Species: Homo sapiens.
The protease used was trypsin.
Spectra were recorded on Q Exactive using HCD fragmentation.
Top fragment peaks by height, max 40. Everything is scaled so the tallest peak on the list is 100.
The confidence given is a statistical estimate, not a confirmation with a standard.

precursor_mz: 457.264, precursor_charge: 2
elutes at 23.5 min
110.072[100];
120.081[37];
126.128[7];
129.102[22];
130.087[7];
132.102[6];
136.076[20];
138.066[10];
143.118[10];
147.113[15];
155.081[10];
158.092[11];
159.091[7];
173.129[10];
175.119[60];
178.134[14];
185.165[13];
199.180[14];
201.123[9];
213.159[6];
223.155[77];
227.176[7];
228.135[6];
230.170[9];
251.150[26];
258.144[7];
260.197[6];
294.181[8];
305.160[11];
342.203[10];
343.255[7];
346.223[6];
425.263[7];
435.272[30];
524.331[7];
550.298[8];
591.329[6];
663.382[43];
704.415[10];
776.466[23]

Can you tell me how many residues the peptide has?
7 residues in total.

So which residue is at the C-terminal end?
The residue is arginine (R).

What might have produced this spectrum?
{"HILDIFR": "99%"}

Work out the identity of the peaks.
110.072 (imm. H), 120.081 (imm. F), 158.092 (y1-17), 175.119 (y1), 199.180 (internal IL-28), 223.155 (a2), 227.176 (internal IL), 251.150 (b2), 305.160 (y2-17), 342.203 (internal ILD), 346.223 (b3-18), 435.272 (y3), 550.298 (y4), 663.382 (y5), 776.466 (y6)

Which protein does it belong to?
Histone lysine demethylase PHF8 (PHF8, Q9UPP1), residues 410 to 416.